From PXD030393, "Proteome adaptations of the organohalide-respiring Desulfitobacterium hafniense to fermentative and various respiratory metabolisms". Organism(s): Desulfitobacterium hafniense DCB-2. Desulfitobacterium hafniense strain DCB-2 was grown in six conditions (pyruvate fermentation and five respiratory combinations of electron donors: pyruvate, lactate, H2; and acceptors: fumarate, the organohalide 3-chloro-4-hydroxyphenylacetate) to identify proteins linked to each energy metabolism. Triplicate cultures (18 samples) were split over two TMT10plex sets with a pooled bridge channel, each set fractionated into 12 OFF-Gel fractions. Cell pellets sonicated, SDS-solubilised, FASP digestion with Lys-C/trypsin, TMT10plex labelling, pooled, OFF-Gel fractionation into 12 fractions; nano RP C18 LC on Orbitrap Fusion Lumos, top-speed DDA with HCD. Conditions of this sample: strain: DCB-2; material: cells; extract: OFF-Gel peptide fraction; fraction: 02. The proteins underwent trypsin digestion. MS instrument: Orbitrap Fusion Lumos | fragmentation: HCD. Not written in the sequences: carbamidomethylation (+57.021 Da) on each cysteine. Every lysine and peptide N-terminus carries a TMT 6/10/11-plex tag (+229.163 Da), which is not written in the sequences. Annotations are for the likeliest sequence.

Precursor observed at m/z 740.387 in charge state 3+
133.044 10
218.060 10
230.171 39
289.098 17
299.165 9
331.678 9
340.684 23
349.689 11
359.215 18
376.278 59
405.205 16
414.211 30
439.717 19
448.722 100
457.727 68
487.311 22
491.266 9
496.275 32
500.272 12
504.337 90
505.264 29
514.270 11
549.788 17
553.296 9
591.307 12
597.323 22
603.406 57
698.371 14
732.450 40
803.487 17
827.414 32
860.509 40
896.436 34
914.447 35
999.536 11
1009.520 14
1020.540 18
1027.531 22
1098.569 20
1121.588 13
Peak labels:
m/z 133.044: Imm-C(cam)
m/z 218.060: int. CG
m/z 230.171: intact tag
m/z 289.098: int. CGA
m/z 299.165: b3++
m/z 340.684: b4-H2O++
m/z 349.689: b4++
m/z 359.215: b1+
m/z 376.278: y1+
m/z 405.205: b5-H2O++
m/z 414.211: b5++
m/z 448.722: b6-H2O++
m/z 457.727: b6++
m/z 487.311: y2-NH3+
m/z 496.275: b2+
m/z 504.337: y2+
m/z 505.264: b7-H2O++
m/z 514.270: b7++
m/z 549.788: b8++
m/z 591.307: b9-H2O++
m/z 597.323: b3+
m/z 603.406: y3+
m/z 698.371: b4+
m/z 732.450: y4+
m/z 803.487: y5+
m/z 827.414: b5+
m/z 860.509: y6+
m/z 896.436: b6-H2O+
m/z 914.447: b6+
m/z 999.536: a7+
m/z 1009.520: b7-H2O+
m/z 1020.540: y7+
m/z 1027.531: b7+
m/z 1098.569: b8+
m/z 1121.588: y8+
Peptide matches:
1. EHTTESLATCGAEVQK (prob. 99%)
From protein: Phosphoribosylformylglycinamidine synthase (Dhaf_1471, B8FNZ8)
Location: 471-486
Organism: Desulfitobacterium hafniense